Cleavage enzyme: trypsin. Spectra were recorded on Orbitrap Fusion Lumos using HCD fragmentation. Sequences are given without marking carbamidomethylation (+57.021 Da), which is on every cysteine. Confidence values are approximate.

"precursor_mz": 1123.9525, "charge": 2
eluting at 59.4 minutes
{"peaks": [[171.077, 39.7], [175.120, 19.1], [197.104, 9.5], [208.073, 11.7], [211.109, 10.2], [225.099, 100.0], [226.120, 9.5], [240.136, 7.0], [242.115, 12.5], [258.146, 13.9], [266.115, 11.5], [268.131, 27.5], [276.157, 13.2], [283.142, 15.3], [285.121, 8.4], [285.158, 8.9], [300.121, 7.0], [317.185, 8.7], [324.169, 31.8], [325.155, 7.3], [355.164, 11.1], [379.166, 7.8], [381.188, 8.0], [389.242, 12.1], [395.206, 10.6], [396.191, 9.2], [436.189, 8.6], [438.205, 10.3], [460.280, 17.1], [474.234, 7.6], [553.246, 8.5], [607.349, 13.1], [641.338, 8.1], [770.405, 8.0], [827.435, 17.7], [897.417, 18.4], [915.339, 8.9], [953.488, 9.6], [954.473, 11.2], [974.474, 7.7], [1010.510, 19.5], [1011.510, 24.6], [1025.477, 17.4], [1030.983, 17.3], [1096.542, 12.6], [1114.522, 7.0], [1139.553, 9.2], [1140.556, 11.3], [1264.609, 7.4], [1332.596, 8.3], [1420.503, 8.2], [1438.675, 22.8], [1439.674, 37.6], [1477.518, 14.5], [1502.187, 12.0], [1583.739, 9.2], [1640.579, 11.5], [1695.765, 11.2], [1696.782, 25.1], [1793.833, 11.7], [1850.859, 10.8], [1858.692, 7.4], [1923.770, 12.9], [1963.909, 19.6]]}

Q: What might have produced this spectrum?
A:
* SHVGGDSCDTCEDGYFALEK (prob. 0.99)

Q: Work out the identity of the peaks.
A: 197.104 a2; 225.099 b2; 258.146 y2-H2O; 276.157 y2; 324.169 b3; 381.188 b4; 389.242 y3; 438.205 b5; 460.280 y4; 553.246 b6; 607.349 y5; 770.405 y6; 827.435 y7; 915.339 b9; 1332.596 y11; 1420.503 b13; 1477.518 b14; 1640.579 b15; 1858.692 b17; 1923.770 y17

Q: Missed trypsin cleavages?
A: No missed sites.

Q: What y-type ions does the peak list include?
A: y2, y3, y4, y5, y6, y7, y11 and y17.

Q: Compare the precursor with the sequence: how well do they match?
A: The calculated m/z equals 1123.9519; accordingly, the error equals +0.5 ppm.

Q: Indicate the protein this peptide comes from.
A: Laminin subunit alpha-3 (LAMA3, Q16787), residues 656 to 675.